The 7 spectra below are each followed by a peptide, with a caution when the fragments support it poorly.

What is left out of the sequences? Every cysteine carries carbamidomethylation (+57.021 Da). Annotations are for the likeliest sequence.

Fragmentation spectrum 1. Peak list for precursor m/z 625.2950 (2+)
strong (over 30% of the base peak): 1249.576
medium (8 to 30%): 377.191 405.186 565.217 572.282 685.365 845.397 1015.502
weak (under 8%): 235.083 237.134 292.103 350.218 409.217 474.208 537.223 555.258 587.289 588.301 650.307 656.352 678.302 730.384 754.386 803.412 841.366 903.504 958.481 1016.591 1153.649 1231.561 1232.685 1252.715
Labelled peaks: 409.217 [y3+] | 572.282 [y4+] | 685.365 [y5+] | 845.397 [y6+] | 958.481 [y7+] | 1015.502 [y8+] | 235.083 [b2+] | 292.103 [b3+] | 405.186 [b4+] | 565.217 [b5+] | 678.302 [b6+] | 841.366 [b7+] | 555.258 [y4-NH3+] | 377.191 [a4+] | 537.223 [a5+] | 650.307 [a6+] | 1249.576 [precursor+]
Proposed peptide: HN(-nh3)GICIYFSR (prob. 75%)

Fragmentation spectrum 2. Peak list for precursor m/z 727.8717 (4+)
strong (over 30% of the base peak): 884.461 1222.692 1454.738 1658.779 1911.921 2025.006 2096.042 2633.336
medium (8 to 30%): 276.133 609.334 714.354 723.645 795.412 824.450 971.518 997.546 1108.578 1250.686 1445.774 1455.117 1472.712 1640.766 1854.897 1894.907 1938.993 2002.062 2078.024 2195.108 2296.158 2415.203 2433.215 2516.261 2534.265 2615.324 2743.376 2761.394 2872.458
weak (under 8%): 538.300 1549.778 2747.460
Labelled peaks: 824.450 [y8+] | 971.518 [y9+] | 1108.578 [y10+] | 1472.712 [y13+] | 1658.779 [y15+] | 1854.897 [y17+] | 1911.921 [y18+] | 2025.006 [y19+] | 2096.042 [y20+] | 2195.108 [y21+] | 2296.158 [y22+] | 2433.215 [y23+] | 2534.265 [y24+] | 2633.336 [y25+] | 2761.394 [y26+] | 276.133 [b2+] | 714.354 [b6+] | 884.461 [b8+] | 997.546 [b9+] | 1250.686 [b12+] | 1640.766 [y15-H2O+] | 1894.907 [y18-NH3+] | 2078.024 [y20-H2O+] | 2415.203 [y23-H2O+] | 2516.261 [y24-H2O+] | 2615.324 [y25-H2O+] | 2743.376 [y26-H2O+] | 795.412 [b7-H2O+] | 1222.692 [a12+] | 1454.738 [precursor++]
Proposed peptide: FQVTHTVALGT(-h2o)IGESNYHFGVTYVGTK (prob. 80%)

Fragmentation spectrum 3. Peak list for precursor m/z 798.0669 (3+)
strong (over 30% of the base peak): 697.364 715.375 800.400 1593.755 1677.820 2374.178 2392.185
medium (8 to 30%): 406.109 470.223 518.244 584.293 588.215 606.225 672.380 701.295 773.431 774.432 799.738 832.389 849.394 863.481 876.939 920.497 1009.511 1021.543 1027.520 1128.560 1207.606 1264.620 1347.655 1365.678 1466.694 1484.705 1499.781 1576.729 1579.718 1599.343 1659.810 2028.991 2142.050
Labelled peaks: 672.380 [y5+] | 773.431 [y6+] | 920.497 [y7+] | 1021.543 [y8+] | 1207.606 [y10+] | 1264.620 [y11+] | 1365.678 [y12+] | 1677.820 [y15+] | 2142.050 [y19+] | 715.375 [b6+] | 1027.520 [b9+] | 1128.560 [b10+] | 1347.655 [y12-H2O+] | 1659.810 [y15-H2O+] | 697.364 [b6-H2O+] | 1009.511 [b9-H2O+] | 584.293 [b11-H2O++] | 2392.185 [precursor+]
Proposed peptide: LHTYTVPSQTGGETFTFQIHK (prob. 90%)

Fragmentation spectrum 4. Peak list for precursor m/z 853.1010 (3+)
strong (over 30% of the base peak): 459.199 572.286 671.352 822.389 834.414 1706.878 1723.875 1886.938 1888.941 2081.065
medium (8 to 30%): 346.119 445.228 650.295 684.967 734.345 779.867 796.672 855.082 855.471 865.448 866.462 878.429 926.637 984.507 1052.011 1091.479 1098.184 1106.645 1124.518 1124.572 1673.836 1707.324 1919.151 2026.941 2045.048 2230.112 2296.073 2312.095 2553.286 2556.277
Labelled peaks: 865.448 [y7+] | 1124.572 [y10+] | 1723.875 [y16+] | 1886.938 [y17+] | 346.119 [b3+] | 459.199 [b4+] | 572.286 [b5+] | 671.352 [b6+] | 834.414 [b7+] | 984.507 [y18-H2O++] | 2081.065 [y19-H2O+] | 2296.073 [b21-NH3+]
Proposed peptide: GCQLLVYPGAFNLTTGPAHWELL (prob. 90%)

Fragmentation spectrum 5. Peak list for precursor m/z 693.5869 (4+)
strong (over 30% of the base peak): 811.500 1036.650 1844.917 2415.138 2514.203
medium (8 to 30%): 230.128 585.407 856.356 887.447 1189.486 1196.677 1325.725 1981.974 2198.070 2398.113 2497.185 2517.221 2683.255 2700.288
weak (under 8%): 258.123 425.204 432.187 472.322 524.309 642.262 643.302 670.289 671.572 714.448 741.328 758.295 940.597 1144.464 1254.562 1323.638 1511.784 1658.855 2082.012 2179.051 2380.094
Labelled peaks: 472.322 [y4+] | 585.407 [y5+] | 714.448 [y6+] | 811.500 [y7+] | 1036.650 [y9+] | 1196.677 [y10+] | 1325.725 [y11+] | 1511.784 [y13+] | 1658.855 [y14+] | 887.447 [y15++] | 1844.917 [y16+] | 1981.974 [y17+] | 2415.138 [y20+] | 2514.203 [y21+] | 2700.288 [y22+] | 258.123 [b2+] | 2179.051 [y19-H2O+] | 2398.113 [y20-NH3+] | 2497.185 [y21-NH3+] | 2683.255 [y22-NH3+] | 230.128 [a2+] | 432.187 [int VW(diox)N] | 524.309 [int PELLA]
Proposed peptide: AWVW(diox)NTHADFADECPKPELLAIR (prob. 80%)

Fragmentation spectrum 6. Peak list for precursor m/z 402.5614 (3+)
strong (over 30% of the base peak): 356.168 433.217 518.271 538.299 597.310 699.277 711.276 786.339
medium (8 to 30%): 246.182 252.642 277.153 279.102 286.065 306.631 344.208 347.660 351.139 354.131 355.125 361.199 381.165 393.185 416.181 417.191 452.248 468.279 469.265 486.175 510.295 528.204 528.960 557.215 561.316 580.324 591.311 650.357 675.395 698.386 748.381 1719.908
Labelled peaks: 246.182 [y2+] | 510.295 [y4+] | 356.168 [b3+] | 469.265 [b4+] | 597.310 [b5+]
Proposed peptide: FAHIQVTYVK (prob. 95%)

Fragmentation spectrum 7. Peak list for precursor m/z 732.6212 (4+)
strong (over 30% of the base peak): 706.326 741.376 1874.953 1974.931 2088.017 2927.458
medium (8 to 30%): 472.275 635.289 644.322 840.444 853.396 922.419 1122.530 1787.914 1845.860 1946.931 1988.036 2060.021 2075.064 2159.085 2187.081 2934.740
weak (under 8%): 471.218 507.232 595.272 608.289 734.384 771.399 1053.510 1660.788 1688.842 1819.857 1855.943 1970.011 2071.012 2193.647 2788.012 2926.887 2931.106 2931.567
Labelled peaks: 472.275 [y4+] | 644.322 [y6+] | 741.376 [y7+] | 840.444 [y8+] | 771.399 [y13++] | 1688.842 [y14+] | 1787.914 [y15+] | 1874.953 [y16+] | 1988.036 [y17+] | 2075.064 [y18+] | 507.232 [b5+] | 635.289 [b6+] | 706.326 [b7+] | 853.396 [b8+] | 1053.510 [b10+] | 1660.788 [b15+] | 1974.931 [b17+] | 2088.017 [b18+] | 2187.081 [b19+] | 1970.011 [y17-H2O+] | 922.419 [b9-H2O+] | 1122.530 [b11-H2O+] | 1946.931 [a17+] | 2060.021 [a18+] | 2159.085 [a19+] | 2927.458 [precursor+] | 595.272 [int PGDPLD]
Proposed peptide: T(-h2o)HTQGQAFSLSVFHHWQIVPGDPLDK (prob. 45%); alternatively THT(-h2o)QGQAFSLSVFHHWQIVPGDPLDK (prob. 45%)

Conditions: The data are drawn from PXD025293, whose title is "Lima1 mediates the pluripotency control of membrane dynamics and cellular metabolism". Biological source: Mus musculus. The study examines the role of Lima1 in mouse embryos and pluripotent stem cells, including its control by the naive pluripotency circuit and its function in membrane blebbing and mitochondrial energetics. This proteomics dataset identifies potential Lima1 interactors by proximity-dependent biotinylation followed by enrichment of biotinylated peptides. Proteolysis was carried out with trypsin. Acquisition was done on timsTOF Pro. Fragments with a clear isotope pattern were recalculated as singly charged ions.